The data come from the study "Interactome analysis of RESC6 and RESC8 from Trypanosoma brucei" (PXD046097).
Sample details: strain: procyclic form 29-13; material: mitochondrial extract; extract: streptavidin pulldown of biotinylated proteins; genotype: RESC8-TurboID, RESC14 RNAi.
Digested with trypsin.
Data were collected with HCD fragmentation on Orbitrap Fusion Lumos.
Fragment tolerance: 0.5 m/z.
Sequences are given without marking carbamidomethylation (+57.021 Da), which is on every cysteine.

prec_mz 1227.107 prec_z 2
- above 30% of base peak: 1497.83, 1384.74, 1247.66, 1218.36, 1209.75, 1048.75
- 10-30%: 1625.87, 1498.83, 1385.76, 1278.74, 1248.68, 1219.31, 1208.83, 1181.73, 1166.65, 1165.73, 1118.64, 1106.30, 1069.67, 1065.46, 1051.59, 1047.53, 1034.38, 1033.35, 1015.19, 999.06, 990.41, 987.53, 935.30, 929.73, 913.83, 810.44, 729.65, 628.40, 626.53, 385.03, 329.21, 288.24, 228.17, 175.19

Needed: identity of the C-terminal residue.
Arginine [R].

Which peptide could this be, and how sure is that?
1. ELDVQNEKLHEMEEQLAELR (confidence 99%)

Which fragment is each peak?
175.19 = y1, 288.24 = y2, 729.65 = y6, 810.44 = b7-H2O, 935.30 = y15++, 987.53 = y8, 999.06 = y16++, 1048.75 = y17++, 1051.59 = b9-H2O, 1069.67 = b9, 1106.30 = y18++, 1118.64 = y9, 1218.36 = precursor-H2O++, 1247.66 = y10, 1248.68 = y10 13C, 1384.74 = y11, 1385.76 = y11 13C, 1497.83 = y12, 1498.83 = y12 13C, 1625.87 = y13

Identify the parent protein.
Flagellar attachment zone protein 1 conserved domain-containing protein (Tb07.28B13.760, Q57WE8), residues 984 to 1003.